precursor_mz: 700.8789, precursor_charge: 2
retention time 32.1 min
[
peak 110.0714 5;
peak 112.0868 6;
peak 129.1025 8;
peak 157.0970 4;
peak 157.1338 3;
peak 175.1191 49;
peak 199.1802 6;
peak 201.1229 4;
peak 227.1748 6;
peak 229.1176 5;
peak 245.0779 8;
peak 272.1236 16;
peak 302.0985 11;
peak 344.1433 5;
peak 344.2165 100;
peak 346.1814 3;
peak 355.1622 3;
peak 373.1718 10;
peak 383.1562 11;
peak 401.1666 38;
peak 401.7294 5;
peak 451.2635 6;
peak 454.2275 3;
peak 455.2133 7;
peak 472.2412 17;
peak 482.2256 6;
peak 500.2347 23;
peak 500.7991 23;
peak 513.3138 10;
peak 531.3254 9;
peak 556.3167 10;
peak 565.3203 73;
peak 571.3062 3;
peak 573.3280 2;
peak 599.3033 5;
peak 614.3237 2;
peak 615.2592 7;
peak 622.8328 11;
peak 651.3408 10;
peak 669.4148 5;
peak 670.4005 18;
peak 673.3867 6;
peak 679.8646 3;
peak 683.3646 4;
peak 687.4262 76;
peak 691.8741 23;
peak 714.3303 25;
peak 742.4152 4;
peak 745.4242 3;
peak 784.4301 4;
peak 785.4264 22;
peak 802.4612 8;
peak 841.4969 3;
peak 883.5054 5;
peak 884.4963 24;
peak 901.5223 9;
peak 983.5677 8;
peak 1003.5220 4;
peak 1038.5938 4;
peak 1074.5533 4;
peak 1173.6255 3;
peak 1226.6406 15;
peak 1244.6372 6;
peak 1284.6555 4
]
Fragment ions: [(175.12, "y1"), (687.43, "y6"), (344.22, "y6^2+"), (401.73, "y7^2+"), (901.52, "y8"), (451.26, "y8^2+"), (500.80, "y9^2+"), (565.32, "y10^2+"), (622.83, "y11^2+"), (651.34, "y12^2+"), (157.10, "b2"), (272.12, "b3"), (401.17, "b4"), (500.23, "b5"), (599.30, "b6"), (714.33, "b7"), (1226.64, "b12"), (669.41, "y6-H2O"), (670.40, "y6-NH3"), (785.43, "y7-NH3"), (883.51, "y8-H2O"), (884.50, "y8-NH3"), (983.57, "y9-NH3"), (556.32, "y10-H2O^2+"), (614.32, "y11-NH3^2+"), (1284.66, "y12-NH3"), (383.16, "b4-H2O"), (482.23, "b5-H2O"), (129.10, "a2"), (373.17, "a4"), (472.24, "a5"), (571.31, "a6"), (691.87, "precursor-H2O^2+"), (201.12, "internal EV-CO"), (229.12, "internal EV"), (245.08, "internal DE"), (302.10, "internal GDE"), (344.14, "internal DEV"), (112.09, "imm(R-NH3)")]
Top candidate: VGDEVVDGSVLRR - 99%
PTMs: none
Formula: C58H101N19O21
Intensity explained: 85%
Protein match: ATP synthase subunit delta (atpH, Q0RDB1)
Protein positions: 255-267
Protein's organism: Frankia alni
Stretches of unproven order: G8-R12

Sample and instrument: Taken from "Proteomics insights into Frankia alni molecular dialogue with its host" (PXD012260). Sample species: Frankia alni ACN14a. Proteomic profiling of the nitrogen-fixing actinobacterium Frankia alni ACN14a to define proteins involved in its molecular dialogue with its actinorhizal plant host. Cleavage enzyme: trypsin. Which instrument? Q Exactive.